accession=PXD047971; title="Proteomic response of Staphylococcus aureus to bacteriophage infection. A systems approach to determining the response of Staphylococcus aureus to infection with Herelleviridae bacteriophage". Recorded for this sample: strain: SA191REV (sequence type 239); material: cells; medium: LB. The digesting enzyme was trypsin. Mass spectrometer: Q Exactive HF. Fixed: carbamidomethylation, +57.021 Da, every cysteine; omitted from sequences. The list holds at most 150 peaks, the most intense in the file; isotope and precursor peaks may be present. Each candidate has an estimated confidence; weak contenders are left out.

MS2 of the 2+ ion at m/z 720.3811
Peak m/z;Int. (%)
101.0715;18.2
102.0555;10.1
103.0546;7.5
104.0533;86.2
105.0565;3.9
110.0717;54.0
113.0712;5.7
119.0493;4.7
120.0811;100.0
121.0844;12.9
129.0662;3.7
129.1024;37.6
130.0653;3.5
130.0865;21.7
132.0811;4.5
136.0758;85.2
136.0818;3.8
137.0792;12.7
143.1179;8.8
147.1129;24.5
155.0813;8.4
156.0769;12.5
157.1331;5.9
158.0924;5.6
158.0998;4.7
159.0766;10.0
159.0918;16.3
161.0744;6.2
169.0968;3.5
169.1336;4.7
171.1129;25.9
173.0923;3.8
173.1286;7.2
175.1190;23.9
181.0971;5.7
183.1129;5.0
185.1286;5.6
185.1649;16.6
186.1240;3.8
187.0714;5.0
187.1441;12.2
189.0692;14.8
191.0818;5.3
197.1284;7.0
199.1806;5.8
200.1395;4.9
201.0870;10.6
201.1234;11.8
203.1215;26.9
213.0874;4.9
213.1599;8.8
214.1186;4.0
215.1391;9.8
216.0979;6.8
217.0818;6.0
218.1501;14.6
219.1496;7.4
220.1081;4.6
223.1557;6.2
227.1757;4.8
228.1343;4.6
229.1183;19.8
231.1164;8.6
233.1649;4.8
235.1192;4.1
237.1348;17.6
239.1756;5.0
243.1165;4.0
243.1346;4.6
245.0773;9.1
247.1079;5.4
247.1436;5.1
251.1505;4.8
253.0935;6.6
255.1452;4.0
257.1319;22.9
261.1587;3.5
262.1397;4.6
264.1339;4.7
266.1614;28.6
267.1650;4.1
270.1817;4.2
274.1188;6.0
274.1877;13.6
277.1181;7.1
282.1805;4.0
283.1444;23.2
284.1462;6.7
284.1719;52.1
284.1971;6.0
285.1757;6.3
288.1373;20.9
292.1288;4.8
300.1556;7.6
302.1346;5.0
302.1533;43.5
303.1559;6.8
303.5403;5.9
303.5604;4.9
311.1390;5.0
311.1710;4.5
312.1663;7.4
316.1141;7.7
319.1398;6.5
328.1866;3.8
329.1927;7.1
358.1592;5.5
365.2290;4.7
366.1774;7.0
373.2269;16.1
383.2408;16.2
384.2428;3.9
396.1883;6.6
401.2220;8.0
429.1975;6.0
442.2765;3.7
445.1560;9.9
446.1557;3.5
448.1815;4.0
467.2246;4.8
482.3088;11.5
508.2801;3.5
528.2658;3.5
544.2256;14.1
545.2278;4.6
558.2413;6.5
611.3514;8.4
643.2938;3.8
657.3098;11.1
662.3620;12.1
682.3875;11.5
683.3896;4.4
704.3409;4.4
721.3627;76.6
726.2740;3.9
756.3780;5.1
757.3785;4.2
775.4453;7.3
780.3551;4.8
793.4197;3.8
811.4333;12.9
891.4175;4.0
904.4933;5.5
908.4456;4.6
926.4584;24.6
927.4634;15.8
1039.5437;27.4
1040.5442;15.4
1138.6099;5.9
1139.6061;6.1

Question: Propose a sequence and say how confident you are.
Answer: {"IGMVLDEAEVVHK": "near certain"}

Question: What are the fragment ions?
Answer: [(104.05, "immonium M"), (110.07, "immonium H"), (284.17, "y2"), (302.15, "b3"), (129.10, "y1-H2O"), (266.16, "y2-H2O"), (1039.54, "y9"), (171.11, "b2"), (926.46, "y8"), (147.11, "y1"), (130.09, "y1-NH3"), (288.14, "GMV internal"), (383.24, "y3"), (373.23, "a4"), (927.46, "y8 isotope"), (1040.54, "y9 isotope"), (811.43, "y7"), (482.31, "y4"), (682.39, "y6"), (102.06, "immonium E"), (445.16, "DEAE internal"), (143.12, "a2"), (611.35, "y5"), (401.22, "b4"), (316.11, "DEA internal"), (300.16, "AEV internal"), (303.16, "b3 isotope"), (285.18, "y2 isotope"), (1139.61, "y10 isotope"), (429.20, "LDEA internal"), (1138.61, "y10"), (358.16, "LDE internal"), (365.23, "y3-H2O"), (908.45, "y8-H2O"), (683.39, "y6 isotope"), (267.17, "y2-H2O isotope"), (384.24, "y3 isotope"), (105.06, "immonium M isotope"), (328.19, "VLD internal"), (793.42, "y7-H2O"), (446.16, "DEAE internal isotope")]

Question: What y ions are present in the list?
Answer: y1, y2, y3, y4, y5, y6, y7, y8, y9 and y10.

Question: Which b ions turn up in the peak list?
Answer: b2, b3 and b4.

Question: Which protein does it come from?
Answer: ATP-dependent zinc metalloprotease FtsH (ftsH, A0A0E7WS66), residues 434 to 446; it is shared, with other genes numbering 1.